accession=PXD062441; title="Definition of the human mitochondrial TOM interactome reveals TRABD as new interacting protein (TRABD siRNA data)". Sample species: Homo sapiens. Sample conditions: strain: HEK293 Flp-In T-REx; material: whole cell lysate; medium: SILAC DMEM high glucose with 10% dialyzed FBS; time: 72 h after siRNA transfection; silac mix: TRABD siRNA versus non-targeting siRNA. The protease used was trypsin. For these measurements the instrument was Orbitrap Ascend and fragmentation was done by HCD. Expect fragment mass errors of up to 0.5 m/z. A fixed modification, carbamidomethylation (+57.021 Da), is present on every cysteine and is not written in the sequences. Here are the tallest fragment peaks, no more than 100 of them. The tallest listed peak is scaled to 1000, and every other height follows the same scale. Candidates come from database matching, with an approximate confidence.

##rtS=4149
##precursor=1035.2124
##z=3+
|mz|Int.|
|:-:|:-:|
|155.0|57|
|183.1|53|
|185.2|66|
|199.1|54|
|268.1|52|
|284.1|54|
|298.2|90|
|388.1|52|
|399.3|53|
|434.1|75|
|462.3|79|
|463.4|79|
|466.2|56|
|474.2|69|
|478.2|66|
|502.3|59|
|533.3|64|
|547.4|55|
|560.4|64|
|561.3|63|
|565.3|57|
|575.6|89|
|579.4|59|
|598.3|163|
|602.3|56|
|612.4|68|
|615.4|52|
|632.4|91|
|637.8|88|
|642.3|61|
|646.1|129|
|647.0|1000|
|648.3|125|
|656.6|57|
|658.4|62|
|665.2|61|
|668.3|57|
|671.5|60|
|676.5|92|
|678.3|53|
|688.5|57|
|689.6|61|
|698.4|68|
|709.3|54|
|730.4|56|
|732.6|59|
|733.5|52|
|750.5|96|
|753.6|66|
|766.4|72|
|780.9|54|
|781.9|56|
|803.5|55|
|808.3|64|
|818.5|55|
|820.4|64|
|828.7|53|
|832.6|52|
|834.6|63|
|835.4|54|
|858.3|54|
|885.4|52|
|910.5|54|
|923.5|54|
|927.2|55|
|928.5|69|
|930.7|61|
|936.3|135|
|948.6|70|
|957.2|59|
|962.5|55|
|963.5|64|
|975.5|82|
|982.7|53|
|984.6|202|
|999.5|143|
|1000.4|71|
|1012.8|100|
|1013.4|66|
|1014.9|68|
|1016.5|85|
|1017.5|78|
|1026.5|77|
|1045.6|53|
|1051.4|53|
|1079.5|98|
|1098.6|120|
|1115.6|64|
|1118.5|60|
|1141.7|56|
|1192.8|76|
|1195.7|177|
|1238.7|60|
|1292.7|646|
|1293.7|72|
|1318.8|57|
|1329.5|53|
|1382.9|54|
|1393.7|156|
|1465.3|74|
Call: NFSGTASTSLLGPPPGLLTPPVATELSQNAR[+10.0083] [highly likely, 90%]
Modifications: a heavy SILAC label on R31; Monoisotopic mass: 3102.6225 Da; Matched intensity: 41%; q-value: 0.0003; Protein: Cell cycle and apoptosis regulator protein 2 (CCAR2, Q8N163); Location: 17-47; Taxon: Homo sapiens; Order taken from the database: N1-S7, S9-L11, P14-L18, T24-E25, L26-A30
Labelled peaks: y12^2 647.0, y12 1292.7, y19^2 984.6, y11 1195.7, y11^2 598.3, y13 1393.7, y9 999.5, y18^2 936.3, b7-NH3 648.3, y10 1098.6, b11 1079.5, y19-H2O^2 975.5, y12 M+1 1293.7, b8 766.4, y9 M+1 1000.4, y8 928.5, y6 698.4, y1 185.2, b7 665.2, y8-H2O 910.5